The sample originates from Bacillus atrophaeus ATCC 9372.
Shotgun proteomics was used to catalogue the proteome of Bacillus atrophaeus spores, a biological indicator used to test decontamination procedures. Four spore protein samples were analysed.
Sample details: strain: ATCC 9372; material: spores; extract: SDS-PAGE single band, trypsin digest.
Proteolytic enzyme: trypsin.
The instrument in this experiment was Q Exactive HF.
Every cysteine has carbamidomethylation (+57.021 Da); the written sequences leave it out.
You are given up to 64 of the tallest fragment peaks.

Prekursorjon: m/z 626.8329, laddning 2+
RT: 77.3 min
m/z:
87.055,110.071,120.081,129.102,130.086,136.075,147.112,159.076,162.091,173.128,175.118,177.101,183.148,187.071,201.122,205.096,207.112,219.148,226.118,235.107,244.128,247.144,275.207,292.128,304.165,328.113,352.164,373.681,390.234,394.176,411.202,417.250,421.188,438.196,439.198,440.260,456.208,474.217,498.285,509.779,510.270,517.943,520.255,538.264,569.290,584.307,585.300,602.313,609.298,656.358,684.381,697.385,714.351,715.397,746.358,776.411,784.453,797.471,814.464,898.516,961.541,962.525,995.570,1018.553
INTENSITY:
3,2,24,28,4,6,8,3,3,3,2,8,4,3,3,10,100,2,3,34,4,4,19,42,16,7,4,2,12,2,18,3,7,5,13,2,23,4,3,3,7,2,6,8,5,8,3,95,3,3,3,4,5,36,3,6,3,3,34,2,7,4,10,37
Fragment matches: {"y1 +K": 147.112, "y2 +K": 275.207, "y3 +D": 390.234, "y5 +PD": 602.313, "y6 +I": 715.397, "y7 +V": 814.464, "y8 +F": 961.541, "y9 +G": 1018.553, "y9 2+": 509.779, "b2 +SF": 235.107, "b3 +G": 292.128, "b4 +F": 439.198, "b5 +V": 538.264, "y1-H2O": 129.102, "y1-NH3": 130.086, "y5-H2O": 584.307, "y6-H2O": 697.385, "b4-H2O": 421.188, "b5-H2O": 520.255, "a2": 207.112, "a4": 411.202, "a5": 510.270, "int(FG-CO)": 177.101, "int(FG)": 205.096, "int(FV-CO)": 219.148, "int(DK)": 244.128, "int(FV)": 247.144, "int(GFV)": 304.165, "int(PDD)": 328.113, "int(FGF)": 352.164, "int(GFVI)": 417.250, "int(PDDK)": 456.208, "immonium F": 120.081}
Leading candidate: SFGFVIPDDKK (prob. 99%)
Molecular formula: C59H89N13O17; Calculated mass: 1251.6499 Da; Mass error: +1.0 ppm; Intensity explained: 85%; Backbone bonds with an ion: 8 of 10; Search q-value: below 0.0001; From protein: Ribonuclease R (rnr, A0ABM5M0Y5); Position in protein: 149-159; Protein's organism: Bacillus atrophaeus; Order not fixed by the main ion series: S1-F2, P7-D8